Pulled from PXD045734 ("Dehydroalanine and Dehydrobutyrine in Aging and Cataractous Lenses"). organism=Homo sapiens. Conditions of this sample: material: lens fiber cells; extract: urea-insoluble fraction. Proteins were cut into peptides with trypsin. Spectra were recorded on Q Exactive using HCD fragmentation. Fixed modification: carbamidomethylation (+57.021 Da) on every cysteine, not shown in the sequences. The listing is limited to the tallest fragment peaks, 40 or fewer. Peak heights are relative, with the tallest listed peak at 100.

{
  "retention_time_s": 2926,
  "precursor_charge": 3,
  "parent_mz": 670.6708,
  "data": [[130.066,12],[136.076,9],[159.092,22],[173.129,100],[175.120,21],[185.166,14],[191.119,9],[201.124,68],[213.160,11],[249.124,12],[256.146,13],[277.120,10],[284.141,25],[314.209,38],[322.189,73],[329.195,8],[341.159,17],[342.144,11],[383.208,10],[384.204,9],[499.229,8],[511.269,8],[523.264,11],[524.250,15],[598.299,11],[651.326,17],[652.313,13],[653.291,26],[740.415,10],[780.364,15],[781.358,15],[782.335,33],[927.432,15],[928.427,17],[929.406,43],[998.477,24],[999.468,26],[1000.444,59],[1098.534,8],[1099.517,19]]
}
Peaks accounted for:
| m/z | ion |
|---|---|
| 175.120 | y1 |
| 322.189 | y2 |
| 524.250 | y4 |
| 653.291 | y5 |
| 782.335 | y6 |
| 929.406 | y7 |
| 1000.444 | y8 |
| 1099.517 | y9 |
| 201.124 | b2 |
| 314.209 | b3 |
| 173.129 | a2 |
| 185.166 | IV-CO internal |
| 213.160 | IV internal |
| 249.124 | FE-CO internal |
| 256.146 | PW-CO internal |
| 277.120 | FE internal |
| 284.141 | PW internal |
| 383.208 | PWV internal |
| 159.092 | imm. W |
Proposed sequence: SIIVSAGPWVAFEQ(deam)SN(deam)FR - confident
Modified residues: deamidation on Q14 and deamidation on N16
Molecular formula: C93H136N22O28
Theoretical neutral mass: 2008.9894 Da
Error: +0.6 ppm
Neutral mass: 2008.991 Da
Stretches of unproven order: S1-I2, V4-W9, S15-N16